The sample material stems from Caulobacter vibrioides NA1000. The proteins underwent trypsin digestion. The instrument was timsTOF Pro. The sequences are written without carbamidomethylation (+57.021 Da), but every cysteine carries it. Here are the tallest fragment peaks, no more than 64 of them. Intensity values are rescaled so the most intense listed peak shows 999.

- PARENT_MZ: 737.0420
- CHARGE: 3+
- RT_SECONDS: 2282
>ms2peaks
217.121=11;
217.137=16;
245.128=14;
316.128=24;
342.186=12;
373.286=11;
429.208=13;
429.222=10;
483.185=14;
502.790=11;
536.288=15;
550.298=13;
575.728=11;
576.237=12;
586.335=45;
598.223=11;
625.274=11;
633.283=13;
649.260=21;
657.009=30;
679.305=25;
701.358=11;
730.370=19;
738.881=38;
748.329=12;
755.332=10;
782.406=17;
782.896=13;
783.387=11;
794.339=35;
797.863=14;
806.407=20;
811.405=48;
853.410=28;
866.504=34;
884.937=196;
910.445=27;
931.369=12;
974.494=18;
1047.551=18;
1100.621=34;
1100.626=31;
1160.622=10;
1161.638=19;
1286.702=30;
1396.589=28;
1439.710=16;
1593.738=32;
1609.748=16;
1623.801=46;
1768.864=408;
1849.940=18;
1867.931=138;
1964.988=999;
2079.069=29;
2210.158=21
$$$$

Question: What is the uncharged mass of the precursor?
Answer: Evaluating 3 × (m/z − 1.00728) gives 2208.104 Da.

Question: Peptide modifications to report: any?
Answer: None.

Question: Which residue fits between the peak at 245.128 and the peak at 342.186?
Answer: Delta = 97.058; match: proline (P) (residue mass 97.053).

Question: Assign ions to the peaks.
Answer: 217.137 [a2+] | 245.128 [b2+] | 342.186 [b3+] | 373.286 [y3+] | 483.185 [int FGYD] | 586.335 [y11++] | 679.305 [int PVFGYD] | 701.358 [y13++] | 782.896 [y14++] | 811.405 [y15++] | 866.504 [y8+] | 884.937 [y16++] | 974.494 [y18-NH3++] | 1100.621 [y10+] | 1286.702 [y12+] | 1768.864 [y16+] | 1849.940 [y17-H2O+] | 1867.931 [y17+] | 1964.988 [y18+]

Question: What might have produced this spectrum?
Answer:
#1 MLPVFGYDDAPHGHAEVILK, 0.99

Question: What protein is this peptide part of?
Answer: Acyl-CoA dehydrogenase (CCNA_00726, A0A0H3C5E8), residues 226 to 245.

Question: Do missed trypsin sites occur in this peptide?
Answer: Count: 0.